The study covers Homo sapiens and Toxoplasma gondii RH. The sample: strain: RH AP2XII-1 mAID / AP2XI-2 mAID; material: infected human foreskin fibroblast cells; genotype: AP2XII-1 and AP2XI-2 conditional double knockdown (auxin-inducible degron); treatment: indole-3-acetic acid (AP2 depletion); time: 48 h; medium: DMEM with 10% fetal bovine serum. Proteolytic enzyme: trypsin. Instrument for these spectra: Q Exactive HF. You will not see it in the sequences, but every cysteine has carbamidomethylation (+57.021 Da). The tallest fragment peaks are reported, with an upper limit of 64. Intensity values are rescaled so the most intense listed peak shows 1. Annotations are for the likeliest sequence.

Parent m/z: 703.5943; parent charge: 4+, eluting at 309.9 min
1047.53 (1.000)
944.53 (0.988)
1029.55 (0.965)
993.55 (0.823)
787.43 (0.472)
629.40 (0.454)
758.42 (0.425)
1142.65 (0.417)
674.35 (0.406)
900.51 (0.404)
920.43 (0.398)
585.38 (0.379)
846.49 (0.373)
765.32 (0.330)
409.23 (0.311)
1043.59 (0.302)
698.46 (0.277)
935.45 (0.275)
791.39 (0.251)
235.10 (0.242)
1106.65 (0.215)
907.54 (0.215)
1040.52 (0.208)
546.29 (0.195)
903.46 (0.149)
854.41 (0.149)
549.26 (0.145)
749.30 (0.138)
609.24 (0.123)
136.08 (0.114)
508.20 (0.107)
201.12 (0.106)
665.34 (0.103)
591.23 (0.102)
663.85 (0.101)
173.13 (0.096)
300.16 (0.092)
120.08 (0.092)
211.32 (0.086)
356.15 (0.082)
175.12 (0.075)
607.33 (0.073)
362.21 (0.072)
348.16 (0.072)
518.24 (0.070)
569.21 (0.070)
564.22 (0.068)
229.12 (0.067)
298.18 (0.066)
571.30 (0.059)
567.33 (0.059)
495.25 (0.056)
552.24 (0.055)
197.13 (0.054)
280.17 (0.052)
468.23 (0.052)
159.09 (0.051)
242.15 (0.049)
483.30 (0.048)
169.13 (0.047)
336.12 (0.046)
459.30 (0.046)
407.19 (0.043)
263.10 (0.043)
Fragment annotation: immonium Y (136.08) | y1 (175.12) | internal YGD (336.12) | b3 (348.16) | internal PEE (356.15) | y3 (409.23) | b4 (508.20) | y4 (546.29) | b5-H2O (591.23) | b5 (609.24) | y5 (674.35) | y6 (787.43) | y7 (900.51) | y8 (1029.55) | y9 (1142.65)
Top hit: SM[+15.9949]LCTPEEASLYGDVLELLQHPHR
Chance of being right: 0.90
Chemical formula: C121H191N33O40S2
Calculated monoisotopic mass: 2810.3368 Da
Mass error: +4.0 ppm
Matched intensity: 29%
Bonds covered: 11 of 23
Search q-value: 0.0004
Neutral mass: 2810.348 Da